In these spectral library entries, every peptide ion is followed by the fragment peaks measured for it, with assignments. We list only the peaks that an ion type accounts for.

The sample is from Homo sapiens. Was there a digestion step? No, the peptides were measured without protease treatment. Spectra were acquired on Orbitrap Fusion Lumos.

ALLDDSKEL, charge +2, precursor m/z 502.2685
  132.102|3 <y1>
  157.134|64 <a2>
  185.129|37 <b2>
  199.181|5 <internal-LL-CO>
  201.124|4 <internal-LD-CO>
  216.135|7 <internal-SK>
  227.176|3 <internal-LL>
  229.119|4 <internal-LD>
  243.135|4 <y2-H2O>
  298.214|3 <b3>
  331.163|3 <internal-DSK>
  344.147|4 <internal-LDD>
  345.178|2 <internal-SKE>
  389.241|7 <y3>
  431.179|5 <internal-LDDS>
  446.190|3 <internal-DDSK>
  460.206|4 <internal-DSKE>
  476.273|13 <y4>
  591.301|20 <y5>
  688.318|32 <y6-H2O>
  706.328|67 <y6>
  801.403|19 <y7-H2O>
  819.413|100 <y7>
  854.428|2 <b8-H2O>
  872.438|6 <b8>
  932.498|5 <y8>
Estimated confidence: 99%

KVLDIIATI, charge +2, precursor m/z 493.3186
  132.102|40 <y1>
  145.098|7 <internal-AT-CO>
  173.093|15 <internal-AT>
  215.140|11 <y2-H2O>
  233.150|72 <y2>
  286.177|27 <y3-H2O>
  304.188|6 <y3>
  341.256|5 <b3>
  342.204|11 <internal-LDI>
  377.248|6 <b7++>
  399.262|9 <y4-H2O>
  413.242|8 <internal-DIIA>
  438.272|6 <b4-H2O>
  441.273|6 <internal-VLDI>
  455.288|7 <internal-LDII>
  456.283|17 <b4>
  541.373|9 <a5>
  569.368|69 <b5>
  627.373|6 <y6-H2O>
  654.458|19 <a6>
  682.452|91 <b6>
  725.495|21 <a7>
  740.453|12 <y7-H2O>
  753.490|100 <b7>
  826.540|7 <a8>
  836.527|31 <b8-H2O>
  839.528|5 <y8-H2O>
  854.537|40 <b8>
Estimated confidence: 99%

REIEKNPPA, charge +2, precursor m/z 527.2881
  187.108|6 <y2>
  284.161|40 <y3>
  398.205|1 <y4>
  656.375|9 <b5>
  742.423|5 <a6>
  752.407|9 <b6-H2O>
  753.392|13 <b6-NH3>
  770.418|47 <b6>
  850.444|15 <b7-NH3>
  867.471|16 <b7>
  947.497|2 <b8-NH3>
  964.523|7 <b8>
  1053.571|100 <precursor>
Estimated confidence: 99%

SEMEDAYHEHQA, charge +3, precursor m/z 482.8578
  101.071|20 <Q immonium>
  102.055|5 <E immonium>
  104.053|9 <M immonium>
  136.076|6 <Y immonium>
  189.088|100 <a2>
  199.072|4 <b2-H2O>
  200.104|5 <y2-H2O>
  201.088|13 <y2-NH3>
  217.083|70 <b2>
  376.118|4 <internal-MED>
  621.278|7 <y5>
  784.340|5 <y6>
  855.379|5 <y7>
  970.405|27 <y8>
  1081.438|15 <y9-H2O>
  1099.444|19 <y9>
  1230.488|36 <y10>
Estimated confidence: 99%